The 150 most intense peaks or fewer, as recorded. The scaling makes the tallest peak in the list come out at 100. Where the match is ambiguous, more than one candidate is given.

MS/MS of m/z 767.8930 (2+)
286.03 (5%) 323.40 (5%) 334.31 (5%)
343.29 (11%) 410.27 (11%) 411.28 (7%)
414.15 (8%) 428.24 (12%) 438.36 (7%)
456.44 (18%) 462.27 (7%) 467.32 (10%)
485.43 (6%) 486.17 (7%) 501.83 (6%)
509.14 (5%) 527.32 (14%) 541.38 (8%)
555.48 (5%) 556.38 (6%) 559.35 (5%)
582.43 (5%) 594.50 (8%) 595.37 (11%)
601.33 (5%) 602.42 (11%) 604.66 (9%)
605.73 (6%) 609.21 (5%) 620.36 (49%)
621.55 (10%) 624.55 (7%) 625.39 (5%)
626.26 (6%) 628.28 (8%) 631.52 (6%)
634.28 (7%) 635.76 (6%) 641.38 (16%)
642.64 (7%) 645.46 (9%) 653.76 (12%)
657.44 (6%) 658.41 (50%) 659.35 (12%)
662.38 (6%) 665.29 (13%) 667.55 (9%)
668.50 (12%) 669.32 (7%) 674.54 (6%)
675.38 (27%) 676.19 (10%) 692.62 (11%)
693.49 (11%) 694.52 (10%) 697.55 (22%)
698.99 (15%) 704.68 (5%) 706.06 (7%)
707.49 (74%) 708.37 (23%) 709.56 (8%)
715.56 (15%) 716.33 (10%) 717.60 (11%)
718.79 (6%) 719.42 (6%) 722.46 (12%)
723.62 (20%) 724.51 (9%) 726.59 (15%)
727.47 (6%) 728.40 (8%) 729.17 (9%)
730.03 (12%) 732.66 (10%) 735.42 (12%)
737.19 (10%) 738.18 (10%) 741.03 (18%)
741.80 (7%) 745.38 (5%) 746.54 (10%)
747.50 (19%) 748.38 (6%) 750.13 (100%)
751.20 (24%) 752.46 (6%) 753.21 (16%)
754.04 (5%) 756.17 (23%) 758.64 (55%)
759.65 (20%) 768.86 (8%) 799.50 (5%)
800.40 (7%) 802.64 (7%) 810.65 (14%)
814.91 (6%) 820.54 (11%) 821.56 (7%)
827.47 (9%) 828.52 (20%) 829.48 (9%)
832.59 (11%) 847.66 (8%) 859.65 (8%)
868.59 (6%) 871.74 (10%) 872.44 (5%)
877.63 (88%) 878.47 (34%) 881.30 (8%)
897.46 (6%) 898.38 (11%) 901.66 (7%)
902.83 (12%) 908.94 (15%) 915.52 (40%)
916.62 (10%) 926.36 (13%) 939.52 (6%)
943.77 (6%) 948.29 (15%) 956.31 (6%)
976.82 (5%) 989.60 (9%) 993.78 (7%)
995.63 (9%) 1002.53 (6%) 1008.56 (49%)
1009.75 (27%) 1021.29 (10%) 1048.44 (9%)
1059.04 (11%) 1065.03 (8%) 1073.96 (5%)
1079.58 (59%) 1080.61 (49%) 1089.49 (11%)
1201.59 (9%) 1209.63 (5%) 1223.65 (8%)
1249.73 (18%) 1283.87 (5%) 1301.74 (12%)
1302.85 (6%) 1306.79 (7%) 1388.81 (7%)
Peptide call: ADVGIAMGISGTEVSK, high, 99%
PTMs: none | Error: +0.4 ppm | Backbone bonds with an ion: 12 of 15 | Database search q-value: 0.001 | Order not shown by the fragments: D2-V3, G11-T12, E13-V14
Peak annotations: 877.63 y9; 707.49 y7; 1079.58 y11; 758.64 parent-18^2; 658.41 b7; 620.36 y6; 1008.56 y10; 1080.61 y11 isotope; 915.52 b10; 878.47 y9 isotope; 1009.75 y10 isotope; 708.37 y7 isotope; 828.52 b9; 456.44 b5; 1249.73 y13; 527.32 b6; 659.35 b7 isotope; 1301.74 b14; 428.24 a5; 820.54 y8; 602.42 y6-18; 343.29 b4; 732.66 y15^2; 621.55 y6 isotope; 916.62 b10 isotope; 829.48 b9 isotope; 821.56 y8 isotope; 1388.81 b15; 438.36 b5-18; 462.27 y4; 1302.85 b14 isotope; 897.46 b10-18

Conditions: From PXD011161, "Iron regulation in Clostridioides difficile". Sampled organism(s): Clostridioides difficile 050-P50-2011. Protein cleavage by trypsin. Fragmentation by CID; spectra measured on LTQ Orbitrap Elite. The fragment scans are low resolution (about ±0.5 m/z).